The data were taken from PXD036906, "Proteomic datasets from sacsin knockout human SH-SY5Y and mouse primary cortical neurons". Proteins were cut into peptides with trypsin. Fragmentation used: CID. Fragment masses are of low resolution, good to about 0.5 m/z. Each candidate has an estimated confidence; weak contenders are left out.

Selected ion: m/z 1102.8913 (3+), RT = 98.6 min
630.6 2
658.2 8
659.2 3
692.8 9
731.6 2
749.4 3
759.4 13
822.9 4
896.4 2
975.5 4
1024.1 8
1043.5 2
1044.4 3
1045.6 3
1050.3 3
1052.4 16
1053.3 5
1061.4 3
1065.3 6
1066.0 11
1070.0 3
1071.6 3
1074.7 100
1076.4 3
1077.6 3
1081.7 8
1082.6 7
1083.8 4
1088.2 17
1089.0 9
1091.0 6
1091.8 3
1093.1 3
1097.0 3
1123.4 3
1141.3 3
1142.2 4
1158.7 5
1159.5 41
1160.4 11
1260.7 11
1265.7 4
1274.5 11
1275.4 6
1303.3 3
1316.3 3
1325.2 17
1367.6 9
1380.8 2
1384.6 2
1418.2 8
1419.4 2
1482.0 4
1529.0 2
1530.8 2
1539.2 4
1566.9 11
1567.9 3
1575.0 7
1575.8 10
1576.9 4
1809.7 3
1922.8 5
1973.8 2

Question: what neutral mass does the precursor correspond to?
3305.652 Da. Working: subtract the proton mass 1.00728 from the m/z, then multiply by 3.

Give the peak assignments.
- 658.2: b_4
- 659.2: b_4 iso1
- 692.8: y_13²⁺
- 759.4: b_5
- 975.5: y_18²⁺
- 1024.1: y_19²⁺
- 1044.4: b_8
- 1066.0: y_20-NH3²⁺ or y_20-H2O²⁺
- 1074.7: y_20²⁺
- 1097.0: precursor-H2O³⁺
- 1159.5: b_9
- 1160.4: b_9 iso1
- 1260.7: b_10
- 1274.5: y_24²⁺
- 1325.2: y_25²⁺
- 1367.6: y_13-NH3
- 1384.6: y_13
- 1418.2: y_27²⁺
- 1566.9: b_28²⁺
- 1809.7: b_15
- 1922.8: b_16

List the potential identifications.
[TMT6plex]-NQGETPTSDTPGTFFLPASLSANNTPTRR
P(correct): 99%

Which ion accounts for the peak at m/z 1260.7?
mz=1260.7; ion=b_10; description=the first 10 residues (NQGETPTSDT), charge 1+

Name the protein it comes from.
Cell division cycle protein 23 homolog (Cdc23, Q8BGZ4), residues 558 to 586.